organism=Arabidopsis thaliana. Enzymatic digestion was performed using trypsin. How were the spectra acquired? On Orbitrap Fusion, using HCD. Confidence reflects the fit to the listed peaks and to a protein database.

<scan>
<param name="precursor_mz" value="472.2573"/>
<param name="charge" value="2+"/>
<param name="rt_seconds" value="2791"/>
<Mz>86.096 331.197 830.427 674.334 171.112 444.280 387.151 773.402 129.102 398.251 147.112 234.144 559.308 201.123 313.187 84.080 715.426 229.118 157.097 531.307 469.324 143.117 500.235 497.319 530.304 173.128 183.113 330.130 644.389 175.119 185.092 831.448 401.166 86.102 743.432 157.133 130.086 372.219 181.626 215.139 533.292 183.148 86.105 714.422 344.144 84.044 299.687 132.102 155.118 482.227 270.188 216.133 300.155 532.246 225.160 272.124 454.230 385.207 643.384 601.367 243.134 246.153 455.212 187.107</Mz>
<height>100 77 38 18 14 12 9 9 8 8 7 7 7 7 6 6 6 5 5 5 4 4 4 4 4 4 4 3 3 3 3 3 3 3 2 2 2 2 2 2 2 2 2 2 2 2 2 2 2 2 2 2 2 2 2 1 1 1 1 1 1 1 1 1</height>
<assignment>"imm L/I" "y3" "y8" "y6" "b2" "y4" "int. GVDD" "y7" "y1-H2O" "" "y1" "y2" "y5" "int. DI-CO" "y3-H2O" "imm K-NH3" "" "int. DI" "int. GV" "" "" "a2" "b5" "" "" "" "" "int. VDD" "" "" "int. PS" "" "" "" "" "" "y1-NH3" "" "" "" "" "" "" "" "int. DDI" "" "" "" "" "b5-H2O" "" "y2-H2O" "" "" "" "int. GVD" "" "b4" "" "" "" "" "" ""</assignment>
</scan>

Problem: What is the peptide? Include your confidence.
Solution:
- IGVDDIPSK - almost certain, 99%

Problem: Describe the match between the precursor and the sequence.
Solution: We calculate m/z 472.2584, so the error is -2.3 ppm.

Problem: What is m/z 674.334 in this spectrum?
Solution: m/z 674.334 corresponds to y6, i.e. the last 6 residues (DDIPSK), charge 1+.